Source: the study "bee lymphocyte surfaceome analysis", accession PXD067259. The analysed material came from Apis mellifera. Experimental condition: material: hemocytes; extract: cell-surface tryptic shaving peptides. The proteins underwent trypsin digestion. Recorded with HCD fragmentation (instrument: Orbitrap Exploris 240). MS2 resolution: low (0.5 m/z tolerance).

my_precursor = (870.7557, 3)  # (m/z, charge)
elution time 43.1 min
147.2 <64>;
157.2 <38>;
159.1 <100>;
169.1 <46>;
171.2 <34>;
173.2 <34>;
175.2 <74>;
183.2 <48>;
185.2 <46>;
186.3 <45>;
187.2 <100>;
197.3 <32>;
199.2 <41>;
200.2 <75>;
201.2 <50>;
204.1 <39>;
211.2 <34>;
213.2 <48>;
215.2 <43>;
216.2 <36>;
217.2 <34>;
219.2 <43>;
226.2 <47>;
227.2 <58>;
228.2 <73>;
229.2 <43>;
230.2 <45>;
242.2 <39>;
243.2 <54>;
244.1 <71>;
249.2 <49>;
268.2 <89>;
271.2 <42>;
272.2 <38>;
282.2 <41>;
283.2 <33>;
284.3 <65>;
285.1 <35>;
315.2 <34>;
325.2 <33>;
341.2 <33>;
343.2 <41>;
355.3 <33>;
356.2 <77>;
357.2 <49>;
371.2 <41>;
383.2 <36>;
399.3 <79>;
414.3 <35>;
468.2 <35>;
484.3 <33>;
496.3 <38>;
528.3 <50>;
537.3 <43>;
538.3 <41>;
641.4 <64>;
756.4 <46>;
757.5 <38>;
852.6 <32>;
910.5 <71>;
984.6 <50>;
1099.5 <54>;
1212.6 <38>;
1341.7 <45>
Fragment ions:
175.2	y1
399.3	y3
528.3	y4
641.4	y5
756.4	y6
984.6	y8
1099.5	y9
1341.7	y11
187.2	b2
414.3	b4
268.2	b3-H2O
159.1	a2
1212.6	y10 or y21++
Putative IDs: {"VSVQPEEASTLQELDIDDLESHR": 0.99}
Elemental formula: C109H176N30O44 | Calculated mass: 2609.2457 Da | Precursor mass error: -0.2 ppm | Share of listed intensity explained: 27% | Backbone bonds with an ion: 10 of 22 | Protein's organism: Apis mellifera | Precursor neutral mass: 2609.245 Da | Order not shown by the fragments: V1-S2, V3-Q4, P5-Q12, E13-L14, I16-D17, S21-H22